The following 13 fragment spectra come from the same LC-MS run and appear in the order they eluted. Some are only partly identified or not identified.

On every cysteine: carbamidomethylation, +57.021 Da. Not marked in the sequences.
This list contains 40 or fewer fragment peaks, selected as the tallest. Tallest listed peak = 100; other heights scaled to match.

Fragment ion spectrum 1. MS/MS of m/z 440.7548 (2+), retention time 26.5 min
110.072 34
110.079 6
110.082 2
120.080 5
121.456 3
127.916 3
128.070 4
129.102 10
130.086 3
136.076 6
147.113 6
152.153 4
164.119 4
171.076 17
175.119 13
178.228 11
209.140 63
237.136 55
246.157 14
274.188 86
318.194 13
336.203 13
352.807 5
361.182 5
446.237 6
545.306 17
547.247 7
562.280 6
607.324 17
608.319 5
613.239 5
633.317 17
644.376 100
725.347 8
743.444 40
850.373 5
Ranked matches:
* HVVVGDVR | almost certain, 99%
Error: +2.7 ppm
Peak assignments:
imm. H: 110.072
y1: 175.119
a2: 209.140
b2: 237.136
y2: 274.188
b3-H2O: 318.194
b3: 336.203
y4: 446.237
y5: 545.306
b6: 607.324
y6: 644.376
y7: 743.444

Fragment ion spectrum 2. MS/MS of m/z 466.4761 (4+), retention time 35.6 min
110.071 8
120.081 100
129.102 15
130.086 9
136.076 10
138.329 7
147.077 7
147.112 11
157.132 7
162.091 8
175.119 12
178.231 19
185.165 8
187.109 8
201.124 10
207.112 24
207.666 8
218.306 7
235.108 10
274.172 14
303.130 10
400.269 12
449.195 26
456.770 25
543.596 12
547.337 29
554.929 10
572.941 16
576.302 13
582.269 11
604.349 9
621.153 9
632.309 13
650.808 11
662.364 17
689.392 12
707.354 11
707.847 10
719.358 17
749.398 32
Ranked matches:
* FSSQIHNN(deam)GQSDFRPK | more likely than not, 75%
* FSSQIHN(deam)NGQSDFRPK | less likely, 20%
Positional isomers that this scan does not fully resolve.
Peak assignments (top candidate):
imm. H: 110.071
imm. F: 120.081
y1-H2O: 129.102
y1-NH3: 130.086
y1: 147.112
a2: 207.112
b2: 235.108
y4^2: 274.172
internal-SSQ: 303.130
y3: 400.269
y14^3: 543.596
y4: 547.337
y10^2: 582.269
y11^2: 650.808
y5: 662.364
y12^2: 707.354
y6: 749.398

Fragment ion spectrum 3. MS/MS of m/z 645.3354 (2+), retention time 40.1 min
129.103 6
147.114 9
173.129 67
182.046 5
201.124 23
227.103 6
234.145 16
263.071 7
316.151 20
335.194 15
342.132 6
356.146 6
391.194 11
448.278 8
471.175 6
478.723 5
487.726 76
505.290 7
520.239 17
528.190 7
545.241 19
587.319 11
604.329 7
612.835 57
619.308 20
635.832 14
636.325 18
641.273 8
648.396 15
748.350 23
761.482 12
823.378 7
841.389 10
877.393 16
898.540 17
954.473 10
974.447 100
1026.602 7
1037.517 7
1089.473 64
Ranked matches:
* DM(ox)QHLTVLTSK at M+1 | almost certain, 99%
Peak assignments:
y1-H2O: 129.103
y1: 147.114
y2: 234.145
b2: 263.071
y3: 335.194
y4: 448.278
y9-NH3^2: 505.290
b4: 528.190
y10^2: 587.319
precursor-CH4SO^2: 612.835
precursor-H2O^2: 635.832
precursor-NH3^2: 636.325
b5: 641.273
y6: 648.396
y7: 761.482
b7-H2O: 823.378
b7: 841.389
y8: 898.540
b8: 954.473
y9: 1026.602
b9-H2O: 1037.517

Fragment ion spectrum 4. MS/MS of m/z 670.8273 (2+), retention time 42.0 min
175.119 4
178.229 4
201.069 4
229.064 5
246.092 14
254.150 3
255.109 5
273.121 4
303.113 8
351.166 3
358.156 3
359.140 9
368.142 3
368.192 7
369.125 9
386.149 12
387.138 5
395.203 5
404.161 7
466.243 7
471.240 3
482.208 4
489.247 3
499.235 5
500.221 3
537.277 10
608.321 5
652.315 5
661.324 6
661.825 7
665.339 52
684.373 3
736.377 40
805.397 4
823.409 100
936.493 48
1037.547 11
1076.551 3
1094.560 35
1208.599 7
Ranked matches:
* MNGTLSAGAAAGYR at M+1 | almost certain, 99%
Peak assignments:
y1: 175.119
b2-NH3: 229.064
b2: 246.092
internal-NGT-H2O: 255.109
internal-NGT: 273.121
b3: 303.113
b4-H2O: 386.149
b4-NH3: 387.138
y3: 395.203
b4: 404.161
y4: 466.243
b5-H2O: 499.235
b5-NH3: 500.221
y5: 537.277
y6: 608.321
precursor-H2O^2: 661.324
precursor-H2O^2+i: 661.825
y7: 665.339
y8: 736.377
y9-H2O: 805.397
y9: 823.409
y10: 936.493
y11: 1037.547
y12-H2O: 1076.551
y12: 1094.560
y13: 1208.599

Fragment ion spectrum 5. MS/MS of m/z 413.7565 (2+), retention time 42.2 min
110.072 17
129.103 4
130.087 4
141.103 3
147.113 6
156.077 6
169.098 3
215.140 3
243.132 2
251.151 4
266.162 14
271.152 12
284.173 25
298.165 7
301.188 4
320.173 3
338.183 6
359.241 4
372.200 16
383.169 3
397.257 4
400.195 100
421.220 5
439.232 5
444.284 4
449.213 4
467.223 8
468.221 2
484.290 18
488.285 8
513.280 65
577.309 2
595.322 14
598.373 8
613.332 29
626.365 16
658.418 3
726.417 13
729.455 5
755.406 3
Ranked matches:
* PALTPSIK | more likely than not, 75%
Peak assignments:
y1-H2O: 129.103
y1-NH3: 130.087
a2: 141.103
y1: 147.113
b2: 169.098
y4: 444.284
y6: 658.418
y7: 729.455

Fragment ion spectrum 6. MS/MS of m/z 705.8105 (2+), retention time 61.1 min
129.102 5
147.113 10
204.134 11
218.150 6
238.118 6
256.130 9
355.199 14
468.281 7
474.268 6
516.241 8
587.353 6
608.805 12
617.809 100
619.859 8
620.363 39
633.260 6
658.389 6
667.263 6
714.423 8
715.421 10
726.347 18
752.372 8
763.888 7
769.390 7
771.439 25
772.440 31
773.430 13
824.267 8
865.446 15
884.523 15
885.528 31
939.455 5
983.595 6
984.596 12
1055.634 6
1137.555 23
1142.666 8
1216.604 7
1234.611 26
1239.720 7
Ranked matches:
* LNDLEDALQQAK plus an iron(III) ion in place of three protons (+52.911 Da), site not determined | about even, 40%
Peak assignments:
y1-H2O: 129.102
y1: 147.113
y2: 218.150
y4: 474.268
y5: 587.353
y6: 658.389
b7: 824.267

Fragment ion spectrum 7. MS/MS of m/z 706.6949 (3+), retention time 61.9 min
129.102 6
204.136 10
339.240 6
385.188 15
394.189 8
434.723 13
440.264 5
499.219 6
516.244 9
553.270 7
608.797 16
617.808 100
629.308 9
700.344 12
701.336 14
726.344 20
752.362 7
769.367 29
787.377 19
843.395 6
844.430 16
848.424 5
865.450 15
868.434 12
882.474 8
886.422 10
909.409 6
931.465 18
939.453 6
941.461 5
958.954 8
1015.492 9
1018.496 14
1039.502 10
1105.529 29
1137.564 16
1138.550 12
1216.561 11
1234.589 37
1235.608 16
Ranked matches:
* SSNNLGPVLPPTNVGSNTYGK at M+2 | highly likely, 85%
Peak assignments:
y1-H2O: 129.102
y2: 204.136
b5-NH3: 499.219
b5: 516.244
y12-H2O^2: 608.797
y12^2: 617.808
precursor-NH3^3: 700.344
y7: 726.344
b8-NH3: 752.362
b9-NH3: 865.450
b9: 882.474
y9: 939.453
y11: 1137.564
y12: 1234.589

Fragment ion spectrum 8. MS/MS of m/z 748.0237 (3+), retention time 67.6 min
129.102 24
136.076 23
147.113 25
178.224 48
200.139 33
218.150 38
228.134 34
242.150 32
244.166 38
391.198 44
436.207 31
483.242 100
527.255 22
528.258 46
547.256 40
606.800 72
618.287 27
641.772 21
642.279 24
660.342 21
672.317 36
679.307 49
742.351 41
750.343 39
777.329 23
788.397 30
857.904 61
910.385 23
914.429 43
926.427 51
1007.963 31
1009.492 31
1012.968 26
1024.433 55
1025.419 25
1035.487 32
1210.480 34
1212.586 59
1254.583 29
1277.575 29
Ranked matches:
* NLYHSEAFSIN(deam)FRDAEEAK | more likely than not, 80%
Peak assignments:
y1-H2O: 129.102
imm. Y: 136.076
y1: 147.113
a2: 200.139
y2: 218.150
b2: 228.134
b3: 391.198
y8^2: 483.242
b4: 528.258
precursor-NH3^3: 742.351
y15^2: 857.904
y16^2: 926.427
y17^2: 1007.963
b17^2: 1012.968
b11: 1277.575

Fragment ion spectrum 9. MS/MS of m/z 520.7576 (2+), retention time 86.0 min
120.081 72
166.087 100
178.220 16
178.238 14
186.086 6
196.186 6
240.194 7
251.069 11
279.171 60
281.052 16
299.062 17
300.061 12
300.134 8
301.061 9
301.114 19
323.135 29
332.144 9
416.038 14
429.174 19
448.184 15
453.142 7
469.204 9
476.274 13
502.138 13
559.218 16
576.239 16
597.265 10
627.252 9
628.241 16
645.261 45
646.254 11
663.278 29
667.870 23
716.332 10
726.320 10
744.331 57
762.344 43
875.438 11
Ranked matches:
* QDGQFSVLF | almost certain, 99%
Error: +3.1 ppm
Peak assignments:
imm. F: 120.081
y1: 166.087
y2: 279.171
b3: 301.114
b4: 429.174
internal-DGQF: 448.184
b5-NH3: 559.218
b5: 576.239
b6-H2O: 645.261
b6-NH3: 646.254
b6: 663.278
b7-H2O: 744.331
b7: 762.344
b8: 875.438

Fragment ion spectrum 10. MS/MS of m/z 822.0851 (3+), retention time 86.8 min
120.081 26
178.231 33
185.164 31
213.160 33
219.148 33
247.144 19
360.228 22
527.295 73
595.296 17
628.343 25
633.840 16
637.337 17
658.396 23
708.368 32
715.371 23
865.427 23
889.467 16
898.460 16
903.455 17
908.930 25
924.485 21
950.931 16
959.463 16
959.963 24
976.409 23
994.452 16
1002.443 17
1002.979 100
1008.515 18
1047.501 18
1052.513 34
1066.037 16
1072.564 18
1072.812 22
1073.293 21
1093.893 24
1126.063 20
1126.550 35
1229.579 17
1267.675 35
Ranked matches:
* LVFVSTSGGSLWNLQAIHSMCR at M+1 | highly likely, 90%
Peak assignments:
imm. F: 120.081
a2: 185.164
b2: 213.160
b3: 360.228
internal-LWNL: 527.295
y15^2: 865.427
y16^2: 908.930
y17-NH3^2: 950.931
y17^2: 959.463
y17^2+i: 959.963
y18-NH3^2: 994.452
y8: 1002.443
y18^2: 1002.979
y19^2: 1052.513
y20^2: 1126.063
y10: 1229.579

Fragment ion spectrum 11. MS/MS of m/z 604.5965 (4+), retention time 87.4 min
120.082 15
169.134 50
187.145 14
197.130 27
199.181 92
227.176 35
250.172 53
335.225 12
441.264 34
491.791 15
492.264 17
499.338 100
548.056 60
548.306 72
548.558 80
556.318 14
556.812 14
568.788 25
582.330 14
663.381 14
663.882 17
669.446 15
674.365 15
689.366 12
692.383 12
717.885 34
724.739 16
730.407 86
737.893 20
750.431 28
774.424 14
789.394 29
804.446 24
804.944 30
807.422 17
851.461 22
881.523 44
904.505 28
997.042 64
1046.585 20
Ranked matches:
* LLPVGQTVFITIETPDGIPVKR and a sodium ion in place of a proton (+21.982 Da), position not fixed by the fragments | about even, 40%
Peak assignments:
imm. F: 120.082
internal-PV-CO: 169.134
internal-PV: 197.130
a2: 199.181
b2: 227.176
y4^2: 250.172
y6^2: 335.225
y8^2: 441.264
y9^2: 491.791
y4: 499.338
y20^4: 548.056
y20^4+i: 548.306
y20^4+2i: 548.558
internal-PVGQTV: 582.330
y6: 669.446
y12^2: 674.365
y20^3: 730.407
y14^2: 804.446
y14^2+i: 804.944
y8: 881.523
y16^2: 904.505
y18^2: 997.042
y19^2: 1046.585

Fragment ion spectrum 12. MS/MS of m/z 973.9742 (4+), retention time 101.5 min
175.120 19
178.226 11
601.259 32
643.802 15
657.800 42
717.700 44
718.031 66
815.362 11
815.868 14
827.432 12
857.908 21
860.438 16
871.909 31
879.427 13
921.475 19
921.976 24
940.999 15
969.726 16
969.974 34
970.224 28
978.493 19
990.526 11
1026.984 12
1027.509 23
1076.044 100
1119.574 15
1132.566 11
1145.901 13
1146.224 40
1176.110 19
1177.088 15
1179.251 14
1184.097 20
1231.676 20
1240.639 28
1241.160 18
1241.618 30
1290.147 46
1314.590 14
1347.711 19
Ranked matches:
* GTEAVGSTFLEAIPMSLPPDVEFNRPFLCILYDR + a calcium ion in place of two protons (+37.947 Da) (site open) | about even, 40%
Peak assignments:
y1: 175.120
y17^3: 717.700
y17^3+i: 718.031
y21^3: 860.438
y14^2: 921.475
y14^2+i: 921.976
precursor-NH3^4: 969.726
y15-H2O^2: 969.974
y16^2: 1027.509
y17^2: 1076.044
y18^2: 1132.566
y29^3: 1145.901
y19^2: 1176.110
y20^2: 1241.618
y21^2: 1290.147
b13: 1314.590

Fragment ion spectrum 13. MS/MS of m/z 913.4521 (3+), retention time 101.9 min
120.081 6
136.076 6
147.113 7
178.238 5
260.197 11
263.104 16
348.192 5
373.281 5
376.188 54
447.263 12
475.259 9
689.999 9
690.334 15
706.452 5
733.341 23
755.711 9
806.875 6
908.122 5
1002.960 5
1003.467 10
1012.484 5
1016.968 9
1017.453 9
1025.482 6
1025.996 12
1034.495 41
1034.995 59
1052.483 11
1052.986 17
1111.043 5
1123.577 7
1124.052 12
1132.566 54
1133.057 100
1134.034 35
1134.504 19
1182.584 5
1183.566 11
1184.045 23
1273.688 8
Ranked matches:
* FDLVPVPPNLYGDFFTGDAYVILK + a calcium ion in place of two protons (+37.947 Da) (site open) | about even, 40%
Peak assignments:
imm. F: 120.081
imm. Y: 136.076
y1: 147.113
y2: 260.197
b2: 263.104
a3: 348.192
y3: 373.281
b3: 376.188
a4: 447.263
b4: 475.259
y6: 706.452
y13-H2O^2: 733.341
y18-H2O^2: 1025.482
y18^2: 1034.495
y18^2+i: 1034.995
y20-NH3^2: 1124.052
y20^2: 1132.566
y11: 1273.688

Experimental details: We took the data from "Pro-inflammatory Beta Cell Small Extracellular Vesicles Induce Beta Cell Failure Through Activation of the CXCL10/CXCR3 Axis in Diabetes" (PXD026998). The sample was prepared from Mus musculus. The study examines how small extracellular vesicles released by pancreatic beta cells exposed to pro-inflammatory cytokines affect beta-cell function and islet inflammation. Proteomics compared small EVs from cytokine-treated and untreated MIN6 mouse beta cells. Experimental condition: strain: MIN6; material: small extracellular vesicles from beta cells. The digestion used trypsin. Acquisition: HCD on Orbitrap Fusion Lumos.